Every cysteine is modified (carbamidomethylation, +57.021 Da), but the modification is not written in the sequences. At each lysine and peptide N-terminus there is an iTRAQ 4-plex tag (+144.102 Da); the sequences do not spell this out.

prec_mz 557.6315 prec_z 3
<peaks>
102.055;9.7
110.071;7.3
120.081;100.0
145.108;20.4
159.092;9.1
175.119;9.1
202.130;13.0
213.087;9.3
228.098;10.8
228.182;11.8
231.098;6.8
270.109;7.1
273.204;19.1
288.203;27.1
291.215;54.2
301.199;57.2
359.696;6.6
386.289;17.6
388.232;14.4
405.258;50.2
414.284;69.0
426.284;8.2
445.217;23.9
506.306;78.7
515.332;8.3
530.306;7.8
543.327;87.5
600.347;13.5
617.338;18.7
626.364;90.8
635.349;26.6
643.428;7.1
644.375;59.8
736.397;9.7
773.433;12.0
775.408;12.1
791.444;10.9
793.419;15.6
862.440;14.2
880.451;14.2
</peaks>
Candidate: GVLETFSGTETNK
Probability: 99%
Chemical formula: C67[13C]6H119N17[15N]2O25
Precursor mass error: -2.4 ppm
Source protein: GTP:AMP phosphotransferase AK3, mitochondrial (Ak3, Q9WTP7)
Taxon: Mus musculus
Residues whose order the peaks leave open: none
Fragment ions: y1 (291.215); y2 (405.258); y3 (506.306); y4 (635.349); y5 (736.397); y6 (793.419); y7 (880.451); b1 (202.130); b2 (301.199); b3 (414.284); b4 (543.327); b5 (644.375); b6 (791.444); y2-NH3 (388.232); y4-H2O (617.338); y5-H2O++ (359.696); y6-H2O (775.408); y7-H2O (862.440); b5-H2O (626.364); b6-H2O (773.433); a2 (273.204); a3 (386.289); a4 (515.332); internal ET-H2O (213.087); internal ET (231.098); imm. E (102.055); imm. F (120.081); cleaved tag (145.108)

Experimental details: The sample was taken from Mus musculus. The sample: material: sperm; itraq mix: Cmtm4 knockout and wild type. Peptides were generated by digestion with trypsin. Measurements were performed with Q Exactive as the instrument.